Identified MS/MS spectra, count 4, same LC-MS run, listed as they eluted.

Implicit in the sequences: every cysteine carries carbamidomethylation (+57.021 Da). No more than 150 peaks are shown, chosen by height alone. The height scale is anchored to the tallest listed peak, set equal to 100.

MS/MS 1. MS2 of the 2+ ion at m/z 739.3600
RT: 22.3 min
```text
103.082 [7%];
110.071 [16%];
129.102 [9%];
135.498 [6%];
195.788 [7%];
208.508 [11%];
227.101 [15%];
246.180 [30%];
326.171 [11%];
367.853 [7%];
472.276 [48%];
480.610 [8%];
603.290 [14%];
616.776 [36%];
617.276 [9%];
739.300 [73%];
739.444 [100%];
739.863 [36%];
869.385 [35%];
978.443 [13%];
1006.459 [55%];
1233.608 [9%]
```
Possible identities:
1) FRPSDEHHPEVK	0.90
Mass error: -3.7 ppm; Share of listed intensity explained: 50%; Residues whose order the peaks leave open: F1-D5, E6-H7, P9-E10, V11-K12
Matched peaks:
Imm-H 110.071
y1-H2O 129.102
int. PE 227.101
y2 246.180
int. PEV 326.171
y4 472.276
b5 603.290
b10++ 616.776
b10++ isotope 617.276
b7 869.385
b8 1006.459

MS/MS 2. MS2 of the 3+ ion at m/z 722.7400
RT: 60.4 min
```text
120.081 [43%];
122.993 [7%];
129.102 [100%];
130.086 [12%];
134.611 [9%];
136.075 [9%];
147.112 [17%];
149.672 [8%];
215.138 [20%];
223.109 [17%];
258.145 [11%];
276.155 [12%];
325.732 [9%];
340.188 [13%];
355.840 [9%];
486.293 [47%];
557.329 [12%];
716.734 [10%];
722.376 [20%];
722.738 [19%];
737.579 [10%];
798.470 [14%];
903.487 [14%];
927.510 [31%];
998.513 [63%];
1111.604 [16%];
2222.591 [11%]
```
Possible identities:
1) ELIERLEDLKEQLAPLEK	0.90
Mass error: +1.8 ppm; Share of listed intensity explained: 71%; Residues whose order the peaks leave open: E1-D8, Q12-L13, P15-L16
Matched peaks:
y1-H2O 129.102
y1-NH3 130.086
y1 147.112
a2 215.138
y2-H2O 258.145
y2 276.155
int. PLE 340.188
y4 486.293
y5 557.329
p-H2O+++ 716.734
p+++ 722.738
y7 798.470
y8 927.510
b8 998.513
b9 1111.604

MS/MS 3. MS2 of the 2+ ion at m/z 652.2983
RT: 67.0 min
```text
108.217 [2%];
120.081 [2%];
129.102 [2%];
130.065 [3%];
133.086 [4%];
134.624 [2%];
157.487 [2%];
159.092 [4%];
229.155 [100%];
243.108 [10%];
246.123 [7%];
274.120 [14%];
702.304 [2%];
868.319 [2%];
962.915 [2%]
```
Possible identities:
1) SWNQWNCVPL	0.90
Mass error: +0.4 ppm; Share of listed intensity explained: 87%; Residues whose order the peaks leave open: S1-W2, N3-W5, N6-V8, P9-L10
Matched peaks:
Imm-W 159.092
y2 229.155
int. NQ 243.108
a2 246.123
b2 274.120
b5 702.304

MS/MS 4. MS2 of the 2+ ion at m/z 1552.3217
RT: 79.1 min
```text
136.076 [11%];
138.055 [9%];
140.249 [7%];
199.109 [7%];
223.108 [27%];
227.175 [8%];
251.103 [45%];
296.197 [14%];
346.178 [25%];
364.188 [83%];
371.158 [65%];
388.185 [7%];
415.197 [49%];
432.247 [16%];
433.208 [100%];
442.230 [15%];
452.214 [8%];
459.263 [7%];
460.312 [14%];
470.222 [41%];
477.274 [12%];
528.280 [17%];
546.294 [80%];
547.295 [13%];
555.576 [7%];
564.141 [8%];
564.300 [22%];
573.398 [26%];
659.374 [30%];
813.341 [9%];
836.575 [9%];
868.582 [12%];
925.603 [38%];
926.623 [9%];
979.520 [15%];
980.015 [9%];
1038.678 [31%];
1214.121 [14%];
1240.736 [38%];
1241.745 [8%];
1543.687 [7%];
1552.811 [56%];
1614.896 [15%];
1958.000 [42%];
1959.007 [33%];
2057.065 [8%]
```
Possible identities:
1) SYLLSLPTGDVPMDGMSVSDLGPVVLSLLK	0.90
Mass error: +1.8 ppm; Share of listed intensity explained: 64%; Residues whose order the peaks leave open: S1-Y2, P7-D10, P12-D14, G15-V18, S19-D20, P23-V25, S27-K30
Matched peaks:
Imm-Y 136.076
a2 223.108
int. LL 227.175
b2 251.103
int. PVV 296.197
b3-H2O 346.178
b3 364.188
b4-H2O 459.263
y4 460.312
int. PTGDV 470.222
b4 477.274
b5-H2O 546.294
b5-H2O isotope 547.295
b5 564.300
y5 573.398
b6-H2O 659.374
y8 868.582
y9 925.603
y19++ 979.520
y19++ isotope 980.015
y10 1038.678
y24++ 1214.121
y12 1240.736
y12 isotope 1241.745
y16 1614.896
y19 1958.000
y19 isotope 1959.007
y20 2057.065

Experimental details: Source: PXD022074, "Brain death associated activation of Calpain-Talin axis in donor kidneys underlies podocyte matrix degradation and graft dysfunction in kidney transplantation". The sample comes from Homo sapiens. The sample: run type: fraction series; material: kidney cortex biopsy, pooled; fraction: gel slice 17. For digestion, trypsin was used. Instrument used: Q Exactive HF.